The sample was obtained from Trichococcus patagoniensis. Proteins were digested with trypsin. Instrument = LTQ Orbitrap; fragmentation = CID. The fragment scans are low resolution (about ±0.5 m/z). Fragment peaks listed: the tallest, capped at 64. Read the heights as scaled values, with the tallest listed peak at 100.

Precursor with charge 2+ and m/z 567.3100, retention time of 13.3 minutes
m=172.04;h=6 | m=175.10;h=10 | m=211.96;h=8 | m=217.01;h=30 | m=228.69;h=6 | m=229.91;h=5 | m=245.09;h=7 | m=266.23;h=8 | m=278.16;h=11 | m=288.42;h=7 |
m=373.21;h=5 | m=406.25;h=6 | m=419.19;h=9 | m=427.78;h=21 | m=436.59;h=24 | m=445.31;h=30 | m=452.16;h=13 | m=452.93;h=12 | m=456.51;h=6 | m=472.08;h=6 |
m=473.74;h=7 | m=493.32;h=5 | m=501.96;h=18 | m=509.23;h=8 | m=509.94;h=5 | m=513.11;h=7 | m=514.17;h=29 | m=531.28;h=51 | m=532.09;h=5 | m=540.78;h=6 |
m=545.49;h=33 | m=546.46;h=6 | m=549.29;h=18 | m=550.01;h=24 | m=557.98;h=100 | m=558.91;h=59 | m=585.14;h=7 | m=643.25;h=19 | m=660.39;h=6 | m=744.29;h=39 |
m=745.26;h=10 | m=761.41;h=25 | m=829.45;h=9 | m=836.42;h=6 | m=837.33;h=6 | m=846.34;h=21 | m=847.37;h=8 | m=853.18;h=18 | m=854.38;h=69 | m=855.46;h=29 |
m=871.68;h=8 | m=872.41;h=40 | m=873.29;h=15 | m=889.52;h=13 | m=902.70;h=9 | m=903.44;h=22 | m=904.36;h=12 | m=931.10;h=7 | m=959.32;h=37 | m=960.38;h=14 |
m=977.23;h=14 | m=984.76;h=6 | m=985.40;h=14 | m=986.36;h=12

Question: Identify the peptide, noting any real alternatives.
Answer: MIQTESRLR
Confidence: 99%

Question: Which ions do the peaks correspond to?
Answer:
ion	m/z
y(1)	175.10
y(4)	531.28
y(4)^2	266.23
y(5)	660.39
y(6)	761.41
y(7)	889.52
y(7)^2	445.31
y(8)^2	501.96
b(2)	245.09
b(3)	373.21
b(7)	846.34
b(8)	959.32
y(4)-17	514.17
y(5)-17	643.25
y(8)-17	985.40
b(5)-18	585.14
b(7)-17	829.45
a(2)	217.01
prec-18^2	557.98
y(4) isotope	532.09
b(7) isotope	847.37
b(8) isotope	960.38

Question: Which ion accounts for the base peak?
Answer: For m/z 557.98, the assignment is prec-18^2: the whole peptide after loss of water.